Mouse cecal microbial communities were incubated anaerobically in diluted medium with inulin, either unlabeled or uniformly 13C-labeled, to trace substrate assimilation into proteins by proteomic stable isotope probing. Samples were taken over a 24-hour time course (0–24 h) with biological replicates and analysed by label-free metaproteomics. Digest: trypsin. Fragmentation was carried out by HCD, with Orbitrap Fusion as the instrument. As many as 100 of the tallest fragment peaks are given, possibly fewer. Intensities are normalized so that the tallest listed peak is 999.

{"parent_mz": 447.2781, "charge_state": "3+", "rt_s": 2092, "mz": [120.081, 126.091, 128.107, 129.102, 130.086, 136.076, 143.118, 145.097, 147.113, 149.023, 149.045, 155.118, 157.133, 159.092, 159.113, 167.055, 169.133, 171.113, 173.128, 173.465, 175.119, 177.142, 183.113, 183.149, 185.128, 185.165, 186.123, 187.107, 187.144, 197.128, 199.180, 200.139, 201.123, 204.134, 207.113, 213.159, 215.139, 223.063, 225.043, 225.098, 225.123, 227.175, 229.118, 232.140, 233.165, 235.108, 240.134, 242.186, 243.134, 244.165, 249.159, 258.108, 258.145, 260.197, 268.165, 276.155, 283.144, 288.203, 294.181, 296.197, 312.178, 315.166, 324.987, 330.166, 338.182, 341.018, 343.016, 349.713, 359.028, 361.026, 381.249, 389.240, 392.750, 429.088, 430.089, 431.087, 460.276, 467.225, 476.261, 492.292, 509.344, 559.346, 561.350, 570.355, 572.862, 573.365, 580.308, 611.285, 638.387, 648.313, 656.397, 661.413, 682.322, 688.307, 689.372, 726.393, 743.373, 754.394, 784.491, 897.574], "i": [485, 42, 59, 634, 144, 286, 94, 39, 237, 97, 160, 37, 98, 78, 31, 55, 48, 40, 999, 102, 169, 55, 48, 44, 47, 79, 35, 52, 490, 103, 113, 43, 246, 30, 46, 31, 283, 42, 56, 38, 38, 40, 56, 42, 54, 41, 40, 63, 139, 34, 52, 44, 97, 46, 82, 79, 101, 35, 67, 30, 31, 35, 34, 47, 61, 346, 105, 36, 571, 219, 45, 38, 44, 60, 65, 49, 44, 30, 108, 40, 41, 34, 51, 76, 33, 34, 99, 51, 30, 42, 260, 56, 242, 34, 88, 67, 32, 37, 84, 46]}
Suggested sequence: TVELIKPVAIEK (confidence 99%)
Formula: C62H110N14O18; Calculated monoisotopic mass: 1338.8123 Da; Peptide ends: one end was not made by the enzyme; Stretches of unproven order: T1-V2
Fragment matches:
m/z 147.113: y1
m/z 276.155: y2
m/z 389.240: y3
m/z 460.276: y4
m/z 559.346: y5
m/z 656.397: y6
m/z 784.491: y7
m/z 392.750: y7^2
m/z 897.574: y8
m/z 570.355: y10^2
m/z 201.123: b2
m/z 330.166: b3
m/z 129.102: y1-18
m/z 130.086: y1-17
m/z 258.145: y2-18
m/z 638.387: y6-18
m/z 561.350: y10-18^2
m/z 183.113: b2-18
m/z 173.128: a2
m/z 268.165: int. PVA
m/z 381.249: int. PVAI